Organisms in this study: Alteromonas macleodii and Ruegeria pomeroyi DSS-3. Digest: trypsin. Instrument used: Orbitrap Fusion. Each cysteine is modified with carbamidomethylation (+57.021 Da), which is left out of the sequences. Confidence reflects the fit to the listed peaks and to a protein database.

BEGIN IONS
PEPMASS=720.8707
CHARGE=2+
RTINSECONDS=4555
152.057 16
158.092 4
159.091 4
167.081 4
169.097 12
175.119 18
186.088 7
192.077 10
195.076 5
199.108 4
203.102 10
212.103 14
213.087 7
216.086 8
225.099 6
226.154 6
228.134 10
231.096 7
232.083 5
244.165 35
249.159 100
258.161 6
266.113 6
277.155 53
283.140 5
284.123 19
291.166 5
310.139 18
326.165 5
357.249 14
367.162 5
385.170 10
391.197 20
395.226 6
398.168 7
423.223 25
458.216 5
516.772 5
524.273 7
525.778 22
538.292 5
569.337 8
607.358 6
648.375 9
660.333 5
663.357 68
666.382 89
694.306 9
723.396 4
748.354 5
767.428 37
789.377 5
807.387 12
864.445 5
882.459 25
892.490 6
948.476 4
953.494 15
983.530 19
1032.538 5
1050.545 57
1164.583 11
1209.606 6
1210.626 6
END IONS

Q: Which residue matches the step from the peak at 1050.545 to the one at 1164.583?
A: The residue mass of asparagine (N) is 114.043, which matches the gap of 114.038.

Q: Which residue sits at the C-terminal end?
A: Lysine, written K.

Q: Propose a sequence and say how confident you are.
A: YLNPADTPPDLPK, near certain

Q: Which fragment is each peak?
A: 169.097 is internal PA, 199.108 is internal TP, 212.103 is internal NP, 213.087 is internal PD, 226.154 is y2-H2O, 228.134 is internal LN, 244.165 is y2, 249.159 is a2, 277.155 is b2, 283.140 is internal NPA, 284.123 is internal PAD, 310.139 is internal PPD, 357.249 is y3, 385.170 is internal PADT, 391.197 is b3, 398.168 is internal NPAD, 423.223 is internal PPDL, 516.772 is y10-H2O++, 525.778 is y10++, 648.375 is y6-H2O, 666.382 is y6, 767.428 is y7, 864.445 is y8-H2O, 882.459 is y8, 953.494 is y9, 1032.538 is y10-H2O, 1050.545 is y10, 1164.583 is y11

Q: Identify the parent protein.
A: Lysophospholipase (SPO3193, Q5LNL0, Ruegeria pomeroyi), residues 109 to 121.

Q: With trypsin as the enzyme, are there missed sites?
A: Missed sites: 0.